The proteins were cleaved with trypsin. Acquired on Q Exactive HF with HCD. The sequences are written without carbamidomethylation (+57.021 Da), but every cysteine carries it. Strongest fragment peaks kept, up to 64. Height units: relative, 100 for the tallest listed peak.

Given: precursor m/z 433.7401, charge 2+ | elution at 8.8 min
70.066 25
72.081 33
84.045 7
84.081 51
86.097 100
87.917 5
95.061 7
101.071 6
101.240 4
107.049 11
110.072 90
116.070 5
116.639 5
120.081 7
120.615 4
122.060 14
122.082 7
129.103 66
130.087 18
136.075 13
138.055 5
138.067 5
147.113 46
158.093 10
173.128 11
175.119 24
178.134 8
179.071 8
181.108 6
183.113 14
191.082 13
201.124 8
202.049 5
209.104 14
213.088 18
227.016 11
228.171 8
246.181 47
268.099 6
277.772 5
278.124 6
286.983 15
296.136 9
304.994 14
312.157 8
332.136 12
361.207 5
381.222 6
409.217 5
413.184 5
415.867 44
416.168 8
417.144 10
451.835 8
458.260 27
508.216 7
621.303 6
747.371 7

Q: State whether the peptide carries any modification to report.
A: None.

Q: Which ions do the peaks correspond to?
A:
- imm. L/I, 86.10
- imm. H, 110.07
- y1-H2O, 129.10
- imm. K-NH3, 84.08
- y2, 246.18
- y1, 147.11
- imm. V, 72.08
- y4, 458.26
- imm. P, 70.07
- int PD, 213.09
- y1-NH3, 130.09
- int AH, 209.10
- b2-H2O, 183.11
- a2, 173.13
- int SAH, 296.14
- int PDV, 312.16
- b2, 201.12
- y2-H2O, 228.17
- b6, 621.30
- int AH-CO, 181.11
- int SAH-H2O, 278.12
- b4, 409.22
- y3, 361.21

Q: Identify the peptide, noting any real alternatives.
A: LSAHPDVK (firm)

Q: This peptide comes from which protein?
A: Aldehyde dehydrogenase 5, mitochondrial (ALD5, P40047), residues 253 to 260.

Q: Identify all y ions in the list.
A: y1, y2, y3 and y4.

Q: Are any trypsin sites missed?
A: No missed sites.

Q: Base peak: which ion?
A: m/z 86.097, ion imm. L/I, the immonium ion of leucine or isoleucine.